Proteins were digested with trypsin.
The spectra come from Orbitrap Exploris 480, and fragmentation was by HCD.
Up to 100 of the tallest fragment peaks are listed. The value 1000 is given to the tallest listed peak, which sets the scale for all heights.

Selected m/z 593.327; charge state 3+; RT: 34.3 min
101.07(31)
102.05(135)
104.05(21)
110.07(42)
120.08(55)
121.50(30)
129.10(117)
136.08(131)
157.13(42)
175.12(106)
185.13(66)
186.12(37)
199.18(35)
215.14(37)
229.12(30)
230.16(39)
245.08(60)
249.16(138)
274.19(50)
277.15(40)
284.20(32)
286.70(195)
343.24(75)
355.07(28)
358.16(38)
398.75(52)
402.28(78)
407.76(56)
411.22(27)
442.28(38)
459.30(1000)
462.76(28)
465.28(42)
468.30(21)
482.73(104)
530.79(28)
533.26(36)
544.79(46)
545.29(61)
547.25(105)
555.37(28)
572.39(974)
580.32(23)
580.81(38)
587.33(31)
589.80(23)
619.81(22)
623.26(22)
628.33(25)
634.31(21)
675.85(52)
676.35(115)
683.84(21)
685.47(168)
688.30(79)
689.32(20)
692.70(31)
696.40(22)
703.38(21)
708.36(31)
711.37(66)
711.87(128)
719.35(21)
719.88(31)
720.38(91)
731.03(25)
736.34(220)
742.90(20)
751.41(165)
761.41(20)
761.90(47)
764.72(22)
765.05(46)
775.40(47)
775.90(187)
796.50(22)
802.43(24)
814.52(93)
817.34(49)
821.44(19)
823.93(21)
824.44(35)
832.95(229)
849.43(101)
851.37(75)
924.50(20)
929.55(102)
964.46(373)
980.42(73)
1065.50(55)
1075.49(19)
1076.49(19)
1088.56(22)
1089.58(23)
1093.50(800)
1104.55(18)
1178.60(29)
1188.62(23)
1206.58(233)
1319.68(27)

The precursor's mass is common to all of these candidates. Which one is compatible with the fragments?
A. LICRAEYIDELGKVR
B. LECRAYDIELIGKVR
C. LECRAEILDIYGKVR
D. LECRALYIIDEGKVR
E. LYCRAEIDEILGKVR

Answer: E (LYCRAEIDEILGKVR).

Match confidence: 0.99
Assigned peaks: y1 at 175.12, y2 at 274.19, y3 at 402.28, y4 at 459.30, y4 2+ at 230.16, y5 at 572.39, y5 2+ at 286.70, y6 at 685.47, y6 2+ at 343.24, y7 at 814.52, y7 2+ at 407.76, y8 at 929.55, y8 2+ at 465.28, y13 2+ at 751.41, y14 2+ at 832.95, b2 at 277.15, b6 at 736.34, b7 at 849.43, b8 at 964.46, b8 2+ at 482.73, b9 at 1093.50, b9 2+ at 547.25, b10 at 1206.58, b11 at 1319.68, b14 2+ at 802.43, y4-NH3 at 442.28, y5-NH3 at 555.37, y7-H2O at 796.50, y7-H2O 2+ at 398.75, y13-NH3 2+ at 742.90, y14-H2O 2+ at 823.93, b9-H2O at 1075.49, a2 at 249.16, a7 at 821.44, a9 at 1065.50, precursor-H2O 3+ at 587.33, int(GK) at 186.12, int(ID) at 229.12, int(DE) at 245.08, int(ILG) at 284.20, int(EID) at 358.16, E immonium at 102.05, Y immonium at 136.08